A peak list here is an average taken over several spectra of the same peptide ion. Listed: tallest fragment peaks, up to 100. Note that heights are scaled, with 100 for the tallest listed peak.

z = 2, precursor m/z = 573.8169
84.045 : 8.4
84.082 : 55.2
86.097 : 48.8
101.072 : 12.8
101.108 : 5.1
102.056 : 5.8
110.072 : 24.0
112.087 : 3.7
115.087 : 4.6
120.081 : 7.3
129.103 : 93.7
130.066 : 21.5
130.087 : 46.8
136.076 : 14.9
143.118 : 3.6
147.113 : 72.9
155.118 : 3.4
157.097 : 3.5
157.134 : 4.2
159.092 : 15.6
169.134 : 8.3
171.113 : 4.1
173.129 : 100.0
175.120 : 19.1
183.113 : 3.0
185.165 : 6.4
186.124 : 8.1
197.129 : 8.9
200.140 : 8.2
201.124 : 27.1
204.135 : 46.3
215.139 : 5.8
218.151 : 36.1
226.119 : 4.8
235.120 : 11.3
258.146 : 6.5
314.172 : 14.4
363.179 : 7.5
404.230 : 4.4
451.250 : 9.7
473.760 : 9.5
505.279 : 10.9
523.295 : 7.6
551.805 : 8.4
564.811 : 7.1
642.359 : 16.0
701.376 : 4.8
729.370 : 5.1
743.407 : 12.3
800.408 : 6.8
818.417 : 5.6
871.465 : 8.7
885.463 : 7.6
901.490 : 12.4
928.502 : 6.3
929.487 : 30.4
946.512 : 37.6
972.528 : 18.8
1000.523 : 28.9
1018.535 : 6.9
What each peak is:
- 147.11: y1
- 218.15: y2
- 404.23: y3
- 505.28: y4
- 946.51: y8
- 473.76: y8²⁺
- 523.30: y9²⁺
- 201.12: b2
- 258.15: b3
- 642.36: b6
- 743.41: b7
- 929.49: b8
- 1000.52: b9
- 129.10: y1-H2O
- 130.09: y1-NH3
- 200.14: y2-H2O
- 928.50: y8-H2O
- 183.11: b2-H2O
- 173.13: a2
- 901.49: a8
- 972.53: a9
- 564.81: precursor-H2O²⁺
- 143.12: int GL-CO
- 157.10: int VG
- 171.11: int GL
- 84.08: immonium K-NH3
- 86.10: immonium L/I
- 101.11: immonium K
- 112.09: immonium R-NH3
- 159.09: immonium W
Candidate: TVGLRDTWAK 99%
Chemical formula: C51H83N15O15
Calculated mass: 1145.6193 Da
Bonds covered: 7 of 9
Protein: Glutamine--tRNA ligase (glnS, P00962)
Protein positions: 542-551
Organism: Escherichia coli

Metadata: This sample is of Escherichia coli origin. Spectra were acquired by HCD fragmentation.